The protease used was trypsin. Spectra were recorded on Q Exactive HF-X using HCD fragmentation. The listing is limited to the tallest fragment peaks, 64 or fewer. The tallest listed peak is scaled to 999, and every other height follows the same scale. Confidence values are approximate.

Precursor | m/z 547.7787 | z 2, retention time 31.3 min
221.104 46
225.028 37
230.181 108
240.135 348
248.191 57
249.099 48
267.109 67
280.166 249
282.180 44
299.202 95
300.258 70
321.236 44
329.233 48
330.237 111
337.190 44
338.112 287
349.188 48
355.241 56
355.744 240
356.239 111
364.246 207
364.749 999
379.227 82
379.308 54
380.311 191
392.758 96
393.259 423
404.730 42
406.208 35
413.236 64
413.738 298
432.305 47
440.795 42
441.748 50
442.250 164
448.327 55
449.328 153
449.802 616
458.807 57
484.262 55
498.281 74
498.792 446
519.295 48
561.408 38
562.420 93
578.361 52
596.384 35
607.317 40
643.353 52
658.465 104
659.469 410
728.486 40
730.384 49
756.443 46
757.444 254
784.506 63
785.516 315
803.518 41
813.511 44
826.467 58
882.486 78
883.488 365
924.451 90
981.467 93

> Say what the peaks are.
b(3)-H3PO4 (240.135), y(6)-H3PO4++ (330.237), b(4)-H3PO4 (337.190), b(3) (338.112), y(6)++ (379.227), y(3) (380.311), y(7)-H3PO4++ (413.738), y(8)-H3PO4++ (442.250), y(4)-H3PO4 (449.328), prec-H3PO4++ (498.792), y(5)-H3PO4 (562.420), internal PLS(ph)PK(+4) (607.317), y(6)-H3PO4 (659.469), y(6) (757.444), y(7)-H3PO4 (826.467), y(8)-H3PO4 (883.488), y(7) (924.451), y(8) (981.467)

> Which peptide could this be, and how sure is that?
IGS(ph)PLS(ph)PK(+4)K(+4) [0.98]